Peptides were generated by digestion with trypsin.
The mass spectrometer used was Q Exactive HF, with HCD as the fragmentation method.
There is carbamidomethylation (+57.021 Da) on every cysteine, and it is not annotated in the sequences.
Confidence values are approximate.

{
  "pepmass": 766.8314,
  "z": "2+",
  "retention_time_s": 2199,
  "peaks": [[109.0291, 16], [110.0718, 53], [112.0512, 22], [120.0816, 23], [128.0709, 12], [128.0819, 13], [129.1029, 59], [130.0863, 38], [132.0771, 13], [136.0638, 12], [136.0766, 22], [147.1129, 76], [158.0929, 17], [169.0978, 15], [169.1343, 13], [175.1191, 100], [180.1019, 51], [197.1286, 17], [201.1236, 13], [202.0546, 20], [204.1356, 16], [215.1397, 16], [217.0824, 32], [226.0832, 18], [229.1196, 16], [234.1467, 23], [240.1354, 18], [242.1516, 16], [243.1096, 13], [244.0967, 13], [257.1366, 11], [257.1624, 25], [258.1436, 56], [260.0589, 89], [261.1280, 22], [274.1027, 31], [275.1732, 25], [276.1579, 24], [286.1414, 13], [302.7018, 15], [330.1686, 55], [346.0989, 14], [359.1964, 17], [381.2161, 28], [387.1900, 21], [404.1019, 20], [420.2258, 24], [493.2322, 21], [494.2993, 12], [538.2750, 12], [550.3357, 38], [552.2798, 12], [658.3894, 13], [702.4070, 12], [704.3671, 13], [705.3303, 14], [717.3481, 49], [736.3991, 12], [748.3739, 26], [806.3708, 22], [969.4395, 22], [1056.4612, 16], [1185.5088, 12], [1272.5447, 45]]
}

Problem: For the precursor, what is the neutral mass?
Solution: 1531.648 Da [(m/z − 1.00728) × 2].

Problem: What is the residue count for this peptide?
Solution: 13 residues long.

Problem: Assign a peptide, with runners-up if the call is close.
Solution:
#1 LM(+15.99)SESYTSEENAR (near certain, 99%)

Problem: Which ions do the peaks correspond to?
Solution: 175.1191 y1 +R, 705.3303 y6, 806.3708 y7 +T, 969.4395 y8 +Y, 1056.4612 y9 +S, 1185.5088 y10 +E, 1272.5447 y11 +S, 261.1280 b2 +LM(+15.99), 158.0929 y1-NH3, 197.1286 b2-CH4SO, 136.0766 imm(Y)

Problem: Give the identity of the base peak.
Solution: m/z 175.1191: y1, the last residue (R), charge 1+.